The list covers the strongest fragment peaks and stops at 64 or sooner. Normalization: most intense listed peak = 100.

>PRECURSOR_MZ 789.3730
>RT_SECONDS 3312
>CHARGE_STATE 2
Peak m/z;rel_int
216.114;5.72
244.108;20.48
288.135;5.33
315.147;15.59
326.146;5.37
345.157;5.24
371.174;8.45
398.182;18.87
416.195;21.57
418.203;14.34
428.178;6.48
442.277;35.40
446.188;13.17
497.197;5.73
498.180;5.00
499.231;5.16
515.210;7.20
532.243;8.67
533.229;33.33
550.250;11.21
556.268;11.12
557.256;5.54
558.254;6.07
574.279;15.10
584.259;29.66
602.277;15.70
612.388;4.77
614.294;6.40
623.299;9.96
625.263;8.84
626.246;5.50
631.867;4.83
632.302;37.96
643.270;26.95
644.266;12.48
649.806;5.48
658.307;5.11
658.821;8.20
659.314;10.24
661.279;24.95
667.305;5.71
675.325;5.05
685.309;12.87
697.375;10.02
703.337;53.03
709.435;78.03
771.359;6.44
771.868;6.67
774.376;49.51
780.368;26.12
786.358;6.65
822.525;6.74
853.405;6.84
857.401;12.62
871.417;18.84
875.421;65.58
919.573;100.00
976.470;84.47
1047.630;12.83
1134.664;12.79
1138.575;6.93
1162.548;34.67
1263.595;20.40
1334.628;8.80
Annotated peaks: 216.114 is a2, 244.108 is b2, 345.157 is b3, 418.203 is y3, 533.229 is y4, 558.254 is y10-NH3++, 614.294 is y5-H2O, 632.302 is y5, 658.821 is y12-H2O++, 659.314 is y12-NH3++, 703.337 is y6, 774.376 is y7, 780.368 is prec-H2O++, 786.358 is b7-H2O, 857.401 is b8-H2O, 875.421 is b8, 1334.628 is y12
Best hit: GWTTWTAAAVDNER
Confidence in the match: moderate
Other contenders: GWTTWATAAVDNER (very low)
The peaks leave doubt about the order of one residue pair.
Observed mass: 1576.731 Da

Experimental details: Source organism: Adineta vaga. Sample conditions: material: whole animal soluble protein extract. Proteins were proteolysed with trypsin. Acquisition instrument: timsTOF Pro.